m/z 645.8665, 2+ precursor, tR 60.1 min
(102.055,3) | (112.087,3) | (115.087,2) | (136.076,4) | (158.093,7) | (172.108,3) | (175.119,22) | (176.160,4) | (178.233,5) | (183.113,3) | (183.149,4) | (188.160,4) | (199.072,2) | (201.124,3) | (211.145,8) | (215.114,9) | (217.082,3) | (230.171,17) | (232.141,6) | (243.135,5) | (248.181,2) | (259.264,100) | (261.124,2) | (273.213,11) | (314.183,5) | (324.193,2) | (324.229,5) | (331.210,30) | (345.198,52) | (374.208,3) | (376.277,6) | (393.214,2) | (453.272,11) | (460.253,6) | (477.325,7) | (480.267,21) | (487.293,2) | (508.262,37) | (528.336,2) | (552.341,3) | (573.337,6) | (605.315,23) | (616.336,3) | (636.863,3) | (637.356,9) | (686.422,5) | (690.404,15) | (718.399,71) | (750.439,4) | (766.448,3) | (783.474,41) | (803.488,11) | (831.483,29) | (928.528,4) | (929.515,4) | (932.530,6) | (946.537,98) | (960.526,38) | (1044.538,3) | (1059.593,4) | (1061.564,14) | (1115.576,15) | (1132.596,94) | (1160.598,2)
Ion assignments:
102.055  immonium E
112.087  immonium R-NH3
136.076  immonium Y
158.093  y1-NH3
175.119  y1
183.149  int. PL-CO
211.145  int. PL
215.114  y2-NH3
230.171  tag ion
232.141  y2
243.135  int. IE
261.124  int. YP
314.183  y3-NH3
324.229  int. PLI
331.210  y3
345.198  b1
374.208  int. YPL
453.272  int. PLIE
460.253  y4
480.267  a2
487.293  int. YPLI
508.262  b2
552.341  int. PLIEV
573.337  y5
605.315  b3
636.863  parent-H2O 2+
637.356  parent-NH3 2+
686.422  y6
690.404  a4
718.399  b4
766.448  y7-NH3
783.474  y7
803.488  a5
831.483  b5
928.528  y8-H2O
929.515  y8-NH3
932.530  a6
946.537  y8
960.526  b6
1059.593  b7
Best candidate: [TMT6plex]-DYPLIEVGR (almost certain)
Mods: a TMT 6/10/11-plex tag on the N-terminus
Formula: C56[13C]4H96N13[15N]O17
Error: +0.2 ppm
Bond coverage: 8 of 8
Protein match: Vegetative catalase (katA, P26901)
Position in protein: 286-294
Organism: Bacillus subtilis
Neutral mass: 1289.718 Da
Order not shown by the fragments: none

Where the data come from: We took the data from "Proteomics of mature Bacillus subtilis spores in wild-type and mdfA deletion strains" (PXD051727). Sample organism: Bacillus subtilis PY79. Sample details: strain: PY79; material: mature spores; extract: high pH reversed-phase peptide fraction; fraction: 2. The protease here was trypsin. Instrument: Orbitrap Fusion.